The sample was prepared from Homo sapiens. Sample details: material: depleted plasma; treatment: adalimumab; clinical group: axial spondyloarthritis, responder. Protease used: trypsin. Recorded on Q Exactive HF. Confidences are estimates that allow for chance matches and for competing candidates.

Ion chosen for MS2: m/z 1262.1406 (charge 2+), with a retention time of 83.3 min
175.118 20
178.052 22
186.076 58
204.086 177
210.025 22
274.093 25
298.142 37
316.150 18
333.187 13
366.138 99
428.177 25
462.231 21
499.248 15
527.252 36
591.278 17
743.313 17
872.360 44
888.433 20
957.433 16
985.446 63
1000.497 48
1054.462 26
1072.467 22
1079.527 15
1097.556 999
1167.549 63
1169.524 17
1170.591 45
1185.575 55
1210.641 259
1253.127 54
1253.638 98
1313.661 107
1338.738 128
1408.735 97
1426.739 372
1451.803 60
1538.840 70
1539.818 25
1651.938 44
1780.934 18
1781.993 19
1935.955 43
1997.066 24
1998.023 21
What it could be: {"PSGGEVSEELSLKLPPNVVEESAR": "90%"}
Modified residues: none
Formula: C108H179N29O40
Theoretical neutral mass: 2522.2864 Da
Precursor error: -7.8 ppm
Intensity explained: 81%
Bonds covered: 14 of 23
Species: Homo sapiens
Neutral mass: 2522.267 Da
Peptide ends: one end was not made by the enzyme
Residues the ladder does not order: P1-E5, S7-E8, P16-V19, S22-A23
Assignments: 175.118 y1, 316.150 internal EVS, 333.187 y3, 428.177 b5, 462.231 y4, 499.248 a6, 527.252 b6, 591.278 y5, 743.313 b8, 872.360 b9, 985.446 b10, 1000.497 y9, 1054.462 b11-H2O, 1072.467 b11, 1079.527 y10-H2O, 1097.556 y10, 1167.549 b12-H2O, 1185.575 b12, 1210.641 y11, 1253.127 parent-H2O²⁺, 1253.638 parent-NH3²⁺, 1313.661 b13, 1338.738 y12, 1408.735 b14-H2O, 1426.739 b14, 1451.803 y13, 1538.840 y14, 1651.938 y15, 1997.066 y18